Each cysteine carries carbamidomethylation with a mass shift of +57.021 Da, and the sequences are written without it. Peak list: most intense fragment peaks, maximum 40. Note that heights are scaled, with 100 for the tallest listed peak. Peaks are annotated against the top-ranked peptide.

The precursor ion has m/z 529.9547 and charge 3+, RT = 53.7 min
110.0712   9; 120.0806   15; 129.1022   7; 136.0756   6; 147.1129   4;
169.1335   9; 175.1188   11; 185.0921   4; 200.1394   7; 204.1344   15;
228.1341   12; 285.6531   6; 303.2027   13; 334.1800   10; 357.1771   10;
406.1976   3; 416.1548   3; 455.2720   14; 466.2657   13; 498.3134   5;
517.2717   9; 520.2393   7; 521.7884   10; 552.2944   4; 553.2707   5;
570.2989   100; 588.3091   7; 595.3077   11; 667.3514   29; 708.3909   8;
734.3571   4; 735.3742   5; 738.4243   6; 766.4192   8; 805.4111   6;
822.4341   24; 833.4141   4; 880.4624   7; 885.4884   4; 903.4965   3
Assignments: 147.1129 y1+ +K; 204.1344 y2+ +G; 303.2027 y3+ +V; 466.2657 y4+ +Y; 595.3077 y5+ +E; 708.3909 y6+ +L; 822.4341 y7+ +N; 455.2720 b4+; 570.2989 b5+ +D; 285.6531 b5++; 667.3514 b6+ +P; 334.1800 b6++; 766.4192 b7+ +V; 880.4624 b8+ +N; 129.1022 y1-H2O+; 805.4111 y7-NH3+; 903.4965 y8-H2O+; 553.2707 b5-NH3+; 738.4243 a7+; 200.1394 int NL-CO; 228.1341 int NL; 357.1771 int NLE; 406.1976 int LEY; 520.2393 int NLEY; 136.0756 imm. Y
Sequences that fit:
1. RLGQDPVNLEYVGK	0.99
Precursor error: +0.4 ppm; Share of listed intensity explained: 77%; Bond coverage: 10 of 13; Species: Dehalobacter restrictus; Measured neutral mass: 1586.842 Da; Cleavage: one end was not made by the enzyme

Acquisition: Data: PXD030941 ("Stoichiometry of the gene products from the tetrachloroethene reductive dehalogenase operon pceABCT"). Sample organism: Dehalobacter restrictus. Enzyme: trypsin. The fragmentation method was HCD, and the measurements were made on Orbitrap Exploris 480.